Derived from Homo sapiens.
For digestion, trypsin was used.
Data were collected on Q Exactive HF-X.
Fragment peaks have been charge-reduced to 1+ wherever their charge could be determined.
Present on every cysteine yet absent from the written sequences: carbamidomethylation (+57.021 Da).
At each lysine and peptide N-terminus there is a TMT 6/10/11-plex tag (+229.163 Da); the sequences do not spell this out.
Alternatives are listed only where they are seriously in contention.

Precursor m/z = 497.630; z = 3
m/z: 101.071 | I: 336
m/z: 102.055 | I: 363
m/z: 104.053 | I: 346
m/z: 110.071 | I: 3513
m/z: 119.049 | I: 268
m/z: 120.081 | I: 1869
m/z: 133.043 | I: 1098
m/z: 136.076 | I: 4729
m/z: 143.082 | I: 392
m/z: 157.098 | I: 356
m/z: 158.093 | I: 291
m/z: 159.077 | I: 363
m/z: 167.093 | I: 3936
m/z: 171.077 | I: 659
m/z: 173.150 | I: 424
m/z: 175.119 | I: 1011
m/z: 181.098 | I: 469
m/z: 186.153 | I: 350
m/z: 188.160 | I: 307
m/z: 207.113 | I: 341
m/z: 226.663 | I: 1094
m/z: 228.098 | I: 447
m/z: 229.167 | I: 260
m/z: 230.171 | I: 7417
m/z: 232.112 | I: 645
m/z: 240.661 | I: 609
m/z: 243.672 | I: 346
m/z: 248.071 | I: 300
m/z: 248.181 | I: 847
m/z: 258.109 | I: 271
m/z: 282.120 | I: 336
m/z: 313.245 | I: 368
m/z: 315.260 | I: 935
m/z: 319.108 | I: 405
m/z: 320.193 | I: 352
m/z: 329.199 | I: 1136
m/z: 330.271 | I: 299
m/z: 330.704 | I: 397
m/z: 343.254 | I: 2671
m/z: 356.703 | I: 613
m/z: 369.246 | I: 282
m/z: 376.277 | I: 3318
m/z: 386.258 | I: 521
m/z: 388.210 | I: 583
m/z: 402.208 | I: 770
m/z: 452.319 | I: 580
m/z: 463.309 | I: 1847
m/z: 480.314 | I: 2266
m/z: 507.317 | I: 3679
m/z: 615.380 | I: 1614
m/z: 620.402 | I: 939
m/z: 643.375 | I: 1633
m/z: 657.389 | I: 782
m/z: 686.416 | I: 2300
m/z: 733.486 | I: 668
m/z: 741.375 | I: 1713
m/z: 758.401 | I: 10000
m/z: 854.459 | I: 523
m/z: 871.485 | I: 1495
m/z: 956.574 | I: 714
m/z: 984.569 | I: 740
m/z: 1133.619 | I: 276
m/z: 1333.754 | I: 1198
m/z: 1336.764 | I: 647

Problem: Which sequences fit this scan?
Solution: RQEDLIMK (confident, 99%)

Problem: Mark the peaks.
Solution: 376.277 = y1; 507.317 = y2; 620.402 = y3; 733.486 = y4; 643.375 = b3; 758.401 = b4; 871.485 = b5; 984.569 = b6; 741.375 = b4-NH3; 854.459 = b5-NH3; 615.380 = a3; 956.574 = a6; 101.071 = Imm-Q; 102.055 = Imm-E; 104.053 = Imm-M; 230.171 = tag ion

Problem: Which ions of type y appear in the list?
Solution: y1, y2, y3 and y4.

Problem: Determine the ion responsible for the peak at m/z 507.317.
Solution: The peak at m/z 507.317 is the ion y2, which here means the last 2 residues (MK), charge 1+.

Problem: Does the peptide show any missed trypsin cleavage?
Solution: 1 found, after R1.

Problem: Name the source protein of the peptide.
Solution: Transcription initiation factor TFIID subunit 7 (TAF7, Q15545), residues 301 to 308.